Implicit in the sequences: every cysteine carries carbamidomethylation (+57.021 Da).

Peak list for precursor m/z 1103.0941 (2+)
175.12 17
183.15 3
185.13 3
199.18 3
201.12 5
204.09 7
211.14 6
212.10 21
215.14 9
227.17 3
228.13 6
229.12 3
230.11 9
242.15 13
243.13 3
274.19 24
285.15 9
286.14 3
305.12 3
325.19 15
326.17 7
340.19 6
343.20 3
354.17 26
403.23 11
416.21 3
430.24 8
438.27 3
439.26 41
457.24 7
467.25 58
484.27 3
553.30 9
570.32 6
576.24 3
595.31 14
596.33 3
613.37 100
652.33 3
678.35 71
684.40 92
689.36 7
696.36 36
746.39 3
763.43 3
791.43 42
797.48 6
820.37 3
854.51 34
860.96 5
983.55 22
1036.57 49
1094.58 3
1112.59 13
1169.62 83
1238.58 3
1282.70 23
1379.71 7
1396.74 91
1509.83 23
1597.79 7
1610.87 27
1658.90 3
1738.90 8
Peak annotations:
y1 175.12
internal-PL-CO 183.15
internal-IA 185.13
internal-LI-CO 199.18
internal-EV-CO 201.12
internal-PL 211.14
internal-QT-H2O 212.10
internal-TI 215.14
internal-LI 227.17
internal-IN 228.13
internal-EV 229.12
internal-QT 230.11
internal-IQ 242.15
internal-EL 243.13
y2 274.19
internal-NLG 285.15
internal-IQT-H2O 325.19
a3 326.17
internal-PLE 340.19
internal-IQT 343.20
b3 354.17
y3 403.23
a4 439.26
internal-QTIN 457.24
b4 467.25
internal-ELIQ 484.27
b5 595.31
y5 613.37
b6-H2O 678.35
y6 684.40
b6 696.36
b7-H2O 791.43
y7 797.48
y8 854.51
y16-H2O 2+ 860.96
y9 983.55
b9 1036.57
prec-NH3 2+ 1094.58
y10 1112.59
y11 1169.62
y12 1282.70
y13-NH3 1379.71
y13 1396.74
y14 1509.83
y15 1610.87
First choice: [Gln->pyro-Glu]-QELIQTINLGEEGIAPLEVR
ID confidence: 99%
Calculated mass: 2204.1689 Da
Error: +2.2 ppm
Explained intensity: 92%
Cleavages seen: 16 of 19
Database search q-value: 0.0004
Protein match: Methanethiol oxidase (PSYICH_LOCUS7203, A0A9P0CVX5)
Taxon: Psylliodes chrysocephalus

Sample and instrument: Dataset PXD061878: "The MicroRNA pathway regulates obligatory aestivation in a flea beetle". The material is from Psylliodes chrysocephalus. Conditions of this sample: material: whole body, adult females (pool of 4). Peptides were generated by digestion with trypsin. MS2 spectra: HCD, acquired on Q Exactive.